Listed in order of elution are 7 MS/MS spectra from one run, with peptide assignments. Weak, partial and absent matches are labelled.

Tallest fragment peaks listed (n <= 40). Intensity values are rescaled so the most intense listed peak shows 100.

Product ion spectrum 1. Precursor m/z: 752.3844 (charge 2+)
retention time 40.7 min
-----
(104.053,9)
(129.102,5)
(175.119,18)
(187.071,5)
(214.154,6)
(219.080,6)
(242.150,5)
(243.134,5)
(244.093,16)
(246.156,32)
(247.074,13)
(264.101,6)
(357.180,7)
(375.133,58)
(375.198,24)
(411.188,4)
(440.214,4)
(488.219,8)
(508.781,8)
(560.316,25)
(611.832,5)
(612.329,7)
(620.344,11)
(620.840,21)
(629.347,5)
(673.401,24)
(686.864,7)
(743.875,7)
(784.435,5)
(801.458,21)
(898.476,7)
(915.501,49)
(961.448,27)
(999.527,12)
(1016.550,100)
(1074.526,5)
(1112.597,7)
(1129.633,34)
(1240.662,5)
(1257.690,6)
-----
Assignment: MDQLTNQLK[+57.0215]EAR [0.75]
Assigned peaks: [(175.119, "y1"), (246.156, "y2"), (375.198, "y3"), (560.316, "y4"), (673.401, "y5"), (801.458, "y6"), (915.501, "y7"), (1016.550, "y8"), (508.781, "y8++"), (1129.633, "y9"), (1257.690, "y10"), (629.347, "y10++"), (686.864, "y11++"), (247.074, "b2"), (375.133, "b3"), (488.219, "b4"), (784.435, "y6-NH3"), (898.476, "y7-NH3"), (999.527, "y8-NH3"), (1112.597, "y9-NH3"), (1240.662, "y10-NH3"), (620.344, "y10-H2O++"), (620.840, "y10-NH3++"), (219.080, "a2"), (743.875, "parent-NH3++"), (214.154, "internal QL-CO"), (242.150, "internal QL"), (244.093, "internal DQ"), (357.180, "internal DQL"), (104.053, "imm. M")]

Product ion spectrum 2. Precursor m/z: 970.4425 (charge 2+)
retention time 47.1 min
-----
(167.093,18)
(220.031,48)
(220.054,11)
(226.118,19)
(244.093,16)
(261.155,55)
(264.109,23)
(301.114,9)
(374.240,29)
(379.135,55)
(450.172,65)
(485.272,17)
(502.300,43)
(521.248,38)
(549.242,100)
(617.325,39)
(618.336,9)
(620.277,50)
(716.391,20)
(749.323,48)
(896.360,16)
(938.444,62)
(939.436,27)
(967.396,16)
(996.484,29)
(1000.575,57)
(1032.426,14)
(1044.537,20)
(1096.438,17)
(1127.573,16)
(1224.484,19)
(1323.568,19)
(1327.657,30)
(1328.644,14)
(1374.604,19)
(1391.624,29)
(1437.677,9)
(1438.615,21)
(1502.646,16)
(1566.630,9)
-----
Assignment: unassigned

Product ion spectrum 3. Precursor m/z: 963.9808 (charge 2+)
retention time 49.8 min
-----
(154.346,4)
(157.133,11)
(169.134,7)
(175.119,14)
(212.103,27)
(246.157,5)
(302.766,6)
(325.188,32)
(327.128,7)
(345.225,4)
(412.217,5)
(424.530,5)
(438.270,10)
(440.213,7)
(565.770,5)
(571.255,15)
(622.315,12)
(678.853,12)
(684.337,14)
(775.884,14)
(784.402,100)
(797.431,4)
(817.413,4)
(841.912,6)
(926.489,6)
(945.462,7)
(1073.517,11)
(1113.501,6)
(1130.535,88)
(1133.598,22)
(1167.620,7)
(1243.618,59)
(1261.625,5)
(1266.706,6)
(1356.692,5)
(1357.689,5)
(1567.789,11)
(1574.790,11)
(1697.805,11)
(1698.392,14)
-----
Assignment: IMDPNIIGQEH[+57.0215]YNVAR [0.55]; or IMDPNIIGQE[+57.0215]HYNVAR [0.20]
The fragments leave the site open.
Assigned peaks (top candidate): [(175.119, "y1"), (246.157, "y2"), (345.225, "y3"), (945.462, "y7"), (1073.517, "y8"), (1130.535, "y9"), (565.770, "y9++"), (1243.618, "y10"), (622.315, "y10++"), (1356.692, "y11"), (678.853, "y11++"), (1567.789, "y13"), (784.402, "y13++"), (841.912, "y14++"), (571.255, "b5"), (684.337, "b6"), (797.431, "b7"), (1113.501, "y9-NH3"), (775.884, "y13-NH3++"), (212.103, "internal PN"), (325.188, "internal PNI"), (327.128, "internal DPN"), (438.270, "internal PNII"), (440.213, "internal DPNI"), (1357.689, "y11 M+1")]

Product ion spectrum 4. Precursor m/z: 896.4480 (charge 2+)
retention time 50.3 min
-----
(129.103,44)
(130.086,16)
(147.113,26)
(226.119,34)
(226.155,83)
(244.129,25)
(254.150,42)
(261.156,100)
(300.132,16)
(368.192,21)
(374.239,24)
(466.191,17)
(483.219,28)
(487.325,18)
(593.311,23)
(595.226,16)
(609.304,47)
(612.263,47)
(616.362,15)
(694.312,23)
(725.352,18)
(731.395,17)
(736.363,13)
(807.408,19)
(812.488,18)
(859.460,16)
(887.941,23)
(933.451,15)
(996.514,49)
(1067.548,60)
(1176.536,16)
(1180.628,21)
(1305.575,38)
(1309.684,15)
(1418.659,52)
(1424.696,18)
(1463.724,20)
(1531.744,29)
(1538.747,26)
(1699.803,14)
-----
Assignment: [+26.0157]-NLNDEIAHQDELINK [0.85]
Precursor mass error: +0.9 ppm
Assigned peaks: [(147.113, "y1"), (261.156, "y2"), (374.239, "y3"), (487.325, "y4"), (616.362, "y5"), (731.395, "y6"), (859.460, "y7"), (996.514, "y8"), (1067.548, "y9"), (1180.628, "y10"), (1309.684, "y11"), (1424.696, "y12"), (1538.747, "y13"), (254.150, "b2"), (368.192, "b3"), (483.219, "b4"), (612.263, "b5"), (725.352, "b6"), (933.451, "b8"), (1176.536, "b10"), (1305.575, "b11"), (1418.659, "b12"), (1531.744, "b13"), (129.103, "y1-H2O"), (130.086, "y1-NH3"), (244.129, "y2-NH3"), (466.191, "b4-NH3"), (226.155, "a2"), (887.941, "parent-NH3++")]

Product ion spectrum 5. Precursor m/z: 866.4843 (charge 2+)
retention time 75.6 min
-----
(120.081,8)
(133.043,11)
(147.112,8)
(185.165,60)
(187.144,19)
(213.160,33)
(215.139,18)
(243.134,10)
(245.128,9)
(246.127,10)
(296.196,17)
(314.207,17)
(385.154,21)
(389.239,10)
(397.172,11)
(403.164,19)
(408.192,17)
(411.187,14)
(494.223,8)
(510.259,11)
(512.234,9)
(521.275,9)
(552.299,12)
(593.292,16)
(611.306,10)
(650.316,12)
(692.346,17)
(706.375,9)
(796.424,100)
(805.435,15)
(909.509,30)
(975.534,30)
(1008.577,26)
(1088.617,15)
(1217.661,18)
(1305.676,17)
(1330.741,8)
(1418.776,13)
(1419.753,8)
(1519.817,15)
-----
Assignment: LVTLN[-17.0265]AEVIPFYLEK [0.70]
Assigned peaks: [(147.112, "y1"), (389.239, "y3"), (552.299, "y4"), (796.424, "y6"), (909.509, "y7"), (1008.577, "y8"), (1305.676, "y11"), (1418.776, "y12"), (1519.817, "y13"), (213.160, "b2"), (314.207, "b3"), (296.196, "b3-H2O"), (706.375, "b7-H2O"), (805.435, "b8-H2O"), (185.165, "a2"), (187.144, "internal TL-CO"), (215.139, "internal TL"), (243.134, "internal LE"), (245.128, "internal PF"), (397.172, "internal N[-17.0265]AEV"), (408.192, "internal PFY"), (411.187, "internal LN[-17.0265]AE"), (521.275, "internal IPFY"), (650.316, "internal PFYLE"), (120.081, "imm. F")]

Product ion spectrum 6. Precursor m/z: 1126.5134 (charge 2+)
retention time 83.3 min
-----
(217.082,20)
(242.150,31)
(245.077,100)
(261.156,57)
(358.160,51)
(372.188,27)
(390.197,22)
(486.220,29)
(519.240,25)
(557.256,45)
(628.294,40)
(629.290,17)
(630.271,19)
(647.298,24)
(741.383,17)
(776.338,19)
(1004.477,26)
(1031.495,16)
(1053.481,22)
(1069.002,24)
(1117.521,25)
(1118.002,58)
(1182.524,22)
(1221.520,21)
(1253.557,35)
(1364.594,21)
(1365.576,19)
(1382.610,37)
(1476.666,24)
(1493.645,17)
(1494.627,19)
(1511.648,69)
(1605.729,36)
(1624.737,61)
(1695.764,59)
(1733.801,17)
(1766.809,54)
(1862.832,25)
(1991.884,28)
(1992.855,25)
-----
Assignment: unassigned

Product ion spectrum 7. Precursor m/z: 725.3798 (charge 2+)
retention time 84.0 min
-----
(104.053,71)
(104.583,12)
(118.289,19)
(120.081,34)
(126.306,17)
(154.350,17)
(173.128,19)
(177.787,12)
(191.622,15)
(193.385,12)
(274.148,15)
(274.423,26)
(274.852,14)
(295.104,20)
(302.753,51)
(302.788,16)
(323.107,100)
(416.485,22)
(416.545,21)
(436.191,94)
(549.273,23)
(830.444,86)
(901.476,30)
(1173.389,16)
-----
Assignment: [+27.9949]-YMILAPAIMAAEK [0.40]
Assigned peaks: [(830.444, "y8"), (323.107, "b2"), (436.191, "b3"), (549.273, "b4"), (901.476, "b8"), (104.053, "imm. M")]

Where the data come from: The origin of the sample is Drosophila melanogaster. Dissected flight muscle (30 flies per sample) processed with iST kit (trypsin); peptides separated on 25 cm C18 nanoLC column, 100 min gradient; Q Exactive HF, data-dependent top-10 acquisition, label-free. Experimental condition: material: flight muscle. Digestion protease: trypsin. The peptide ions were fragmented by HCD; the mass spectrometer was Q Exactive HF.